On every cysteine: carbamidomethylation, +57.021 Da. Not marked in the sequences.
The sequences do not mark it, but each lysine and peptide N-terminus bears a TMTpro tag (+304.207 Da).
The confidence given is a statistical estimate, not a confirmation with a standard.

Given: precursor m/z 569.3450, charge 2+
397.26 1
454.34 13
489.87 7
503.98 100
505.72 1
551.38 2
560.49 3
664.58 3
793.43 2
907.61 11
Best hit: VFLENVI (90%)
Chemical formula: C48[13C]7H89N9[15N]2O14; Explained intensity: 15%; Cleavages seen: 4 of 6; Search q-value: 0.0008; Specificity: one end was not made by the enzyme; Order not shown by the fragments: V1-F2, V6-I7
Peak identities: 551.38 = b(2); 560.49 = parent-H2O++; 664.58 = b(3); 793.43 = b(4); 907.61 = b(5)

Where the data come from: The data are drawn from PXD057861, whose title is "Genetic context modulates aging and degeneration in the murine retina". The sample originates from Mus musculus. Sample details: material: retina; mixed conditions: nine mouse strains at 4, 12 and 18 months, both sexes, plus pooled carrier channel. The digest was prepared with trypsin. Recorded with CID fragmentation (instrument: Orbitrap Eclipse). MS2 resolution: low (0.5 m/z tolerance).